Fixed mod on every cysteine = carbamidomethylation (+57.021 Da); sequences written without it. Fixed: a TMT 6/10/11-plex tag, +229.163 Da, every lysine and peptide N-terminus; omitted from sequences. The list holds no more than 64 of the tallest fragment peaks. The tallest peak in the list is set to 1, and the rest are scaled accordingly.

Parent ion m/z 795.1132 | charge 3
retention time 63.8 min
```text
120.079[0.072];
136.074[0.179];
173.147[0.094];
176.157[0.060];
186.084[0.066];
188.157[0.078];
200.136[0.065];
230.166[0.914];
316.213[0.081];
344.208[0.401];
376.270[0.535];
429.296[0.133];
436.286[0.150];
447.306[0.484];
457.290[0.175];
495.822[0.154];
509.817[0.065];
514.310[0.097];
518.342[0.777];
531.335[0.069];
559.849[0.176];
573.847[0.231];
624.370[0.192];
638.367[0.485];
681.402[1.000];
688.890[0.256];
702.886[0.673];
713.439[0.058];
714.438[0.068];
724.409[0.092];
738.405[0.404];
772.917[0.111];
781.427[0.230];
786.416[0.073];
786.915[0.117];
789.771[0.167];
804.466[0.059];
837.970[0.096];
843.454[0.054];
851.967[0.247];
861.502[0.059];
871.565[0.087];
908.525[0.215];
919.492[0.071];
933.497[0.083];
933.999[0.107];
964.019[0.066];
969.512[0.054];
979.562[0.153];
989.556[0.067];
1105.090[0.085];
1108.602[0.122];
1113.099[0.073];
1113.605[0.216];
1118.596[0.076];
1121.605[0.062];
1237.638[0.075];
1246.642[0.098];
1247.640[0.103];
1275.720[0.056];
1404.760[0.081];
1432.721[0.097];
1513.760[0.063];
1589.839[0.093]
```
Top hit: NIGKFQEEANIYAAK
Estimated confidence: possible
Alternative assignments: NIGKFQEEANLYAAK [possible]
Precursor neutral mass: 2382.318 Da
Annotation (first sequence): 376.270 (y1), 447.306 (y2), 518.342 (y3), 681.402 (y4), 908.525 (y6), 979.562 (y7), 1108.602 (y8), 1237.638 (y9), 964.019 (y13(2+)), 344.208 (b1), 457.290 (b2), 514.310 (b3), 871.565 (b4), 436.286 (b4(2+)), 509.817 (b5(2+)), 573.847 (b6(2+)), 1275.720 (b7), 638.367 (b7(2+)), 1404.760 (b8), 702.886 (b8(2+)), 738.405 (b9(2+)), 1589.839 (b10), 851.967 (b11(2+)), 933.497 (b12(2+)), 786.416 (b10-18(2+)), 786.915 (b10-17(2+)), 843.454 (b11-17(2+)), 316.213 (a1), 429.296 (a2), 186.084 (int AN), 120.079 (imm. F), 136.074 (imm. Y), 230.166 (tag ion), 933.999 (b12(2+) 13C)

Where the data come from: This sample is of Mus musculus origin. Experimental condition: run type: fraction series; material: striatum; mixed conditions: vehicle + L-dopa and sitagliptin + L-dopa; fraction: fraction 11. Cleavage enzyme: trypsin. The fragmentation method was HCD, and the measurements were made on Orbitrap Exploris 240.